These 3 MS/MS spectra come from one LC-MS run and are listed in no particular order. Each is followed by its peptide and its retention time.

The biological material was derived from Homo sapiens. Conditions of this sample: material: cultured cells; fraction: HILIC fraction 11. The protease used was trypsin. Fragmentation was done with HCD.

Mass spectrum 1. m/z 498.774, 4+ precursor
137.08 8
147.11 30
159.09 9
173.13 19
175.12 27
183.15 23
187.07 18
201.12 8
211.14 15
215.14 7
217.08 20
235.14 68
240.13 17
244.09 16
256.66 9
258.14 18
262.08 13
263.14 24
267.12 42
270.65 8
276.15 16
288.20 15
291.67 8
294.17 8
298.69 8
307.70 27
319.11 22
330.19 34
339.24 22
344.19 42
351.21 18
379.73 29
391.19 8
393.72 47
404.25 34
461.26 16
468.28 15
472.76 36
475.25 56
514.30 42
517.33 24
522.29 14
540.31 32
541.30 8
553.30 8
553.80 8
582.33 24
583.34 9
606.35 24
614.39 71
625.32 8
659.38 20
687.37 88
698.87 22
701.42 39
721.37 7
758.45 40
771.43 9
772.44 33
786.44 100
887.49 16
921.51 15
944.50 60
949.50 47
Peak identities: 147.11: y1, 276.15: y2, 404.25: y3, 517.33: y4, 614.39: y5, 307.70: y5^2, 701.42: y6, 351.21: y6^2, 887.49: y8, 944.50: y9, 472.76: y9^2, 522.29: y10^2, 294.17: b2, 540.31: b4, 270.65: b4^2, 687.37: b5, 344.19: b5^2, 786.44: b6, 393.72: b6^2, 949.50: b7, 475.25: b7^2, 553.30: b9^2, 258.14: y2-H2O, 298.69: y5-H2O^2, 659.38: a5, 758.45: a6, 921.51: a7, 183.15: int. PL-CO, 187.07: int. GE, 211.14: int. PL, 217.08: int. ES, 235.14: int. VY-CO, 244.09: int. GGE, 263.14: int. VY, 339.24: int. PLK, 468.28: int. PLKE
Possible sequences:
#1 HRVFFVYVGGESPLKEK (0.99)
Eluted at 70.4 min

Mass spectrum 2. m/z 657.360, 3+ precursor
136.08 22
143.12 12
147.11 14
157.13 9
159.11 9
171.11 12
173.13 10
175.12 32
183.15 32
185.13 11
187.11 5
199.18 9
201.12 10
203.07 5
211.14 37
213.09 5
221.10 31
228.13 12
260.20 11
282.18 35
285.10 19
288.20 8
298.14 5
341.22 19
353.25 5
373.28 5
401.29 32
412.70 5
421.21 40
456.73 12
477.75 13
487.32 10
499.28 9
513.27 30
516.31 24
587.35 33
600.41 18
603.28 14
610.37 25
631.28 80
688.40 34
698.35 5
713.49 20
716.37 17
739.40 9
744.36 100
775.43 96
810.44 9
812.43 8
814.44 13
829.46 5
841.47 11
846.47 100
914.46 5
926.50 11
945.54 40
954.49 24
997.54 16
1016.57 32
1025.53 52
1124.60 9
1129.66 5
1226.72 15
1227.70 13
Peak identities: 175.12: y1, 288.20: y2, 401.29: y3, 516.31: y4, 587.35: y5, 688.40: y6, 775.43: y7, 846.47: y8, 945.54: y9, 1016.57: y10, 1129.66: y11, 1226.72: y12, 631.28: b6, 744.36: b7, 421.21: b8^2, 954.49: b9, 477.75: b9^2, 1025.53: b10, 513.27: b10^2, 1124.60: b11, 412.70: b8-NH3^2, 603.28: a6, 716.37: a7, 926.50: a9, 997.54: a10, 143.12: int. AV-CO, 157.13: int. LA-CO, 171.11: int. AV, 183.15: int. LP-CO, 185.13: int. LA, 211.14: int. LP, 282.18: int. PLA
Possible sequences:
#1 SRSGNELPLAVASTADLIR (0.99)
Likely interfering peptide: M[+15.9949]HPDLSPHLHTEEC[+57.0215]NVLINLLK (4+, m/z 657.33): 147.11: y1, 260.20: y2, 285.10: b2, 373.28: y3, 487.32: y4, 600.41: y5, 713.49: y6
Eluted at 92.7 min

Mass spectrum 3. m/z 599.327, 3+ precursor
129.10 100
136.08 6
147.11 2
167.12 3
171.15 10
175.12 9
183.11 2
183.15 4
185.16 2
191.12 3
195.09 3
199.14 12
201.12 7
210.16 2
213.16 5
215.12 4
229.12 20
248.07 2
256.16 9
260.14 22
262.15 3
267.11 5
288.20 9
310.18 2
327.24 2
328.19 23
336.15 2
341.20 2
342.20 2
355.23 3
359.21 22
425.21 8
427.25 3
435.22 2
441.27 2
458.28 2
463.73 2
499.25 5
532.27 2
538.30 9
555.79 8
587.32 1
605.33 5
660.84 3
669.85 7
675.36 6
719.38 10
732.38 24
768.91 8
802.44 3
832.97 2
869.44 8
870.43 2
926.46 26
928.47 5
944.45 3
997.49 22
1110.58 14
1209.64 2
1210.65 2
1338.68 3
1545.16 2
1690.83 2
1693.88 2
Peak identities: 175.12: y1, 262.15: y2, 425.21: y3, 538.30: y4, 675.36: y5, 732.38: y6, 869.44: y7, 435.22: y7^2, 926.46: y8, 463.73: y8^2, 997.49: y9, 499.25: y9^2, 1110.58: y10, 555.79: y10^2, 1209.64: y11, 605.33: y11^2, 1338.68: y12, 669.85: y12^2, 719.38: y13^2, 768.91: y14^2, 832.97: y15^2, 260.14: b2, 359.21: b3, 458.28: b4, 587.32: b5, 660.84: y12-H2O^2, 341.20: b3-H2O, 171.15: int. VV-CO, 185.16: int. VL-CO, 195.09: int. GH, 199.14: int. VV, 201.12: int. VE-CO, 213.16: int. VL, 229.12: int. VE, 310.18: int. VVE-H2O, 327.24: int. KVV, 328.19: int. VVE, 342.20: int. EVL, 427.25: int. VVEV, 441.27: int. VEVL, 136.08: Y immonium, 1210.65: y11+i
Possible sequences:
#1 MKVVEVLAGHGHLYSR (0.99)
Eluted at 62.1 min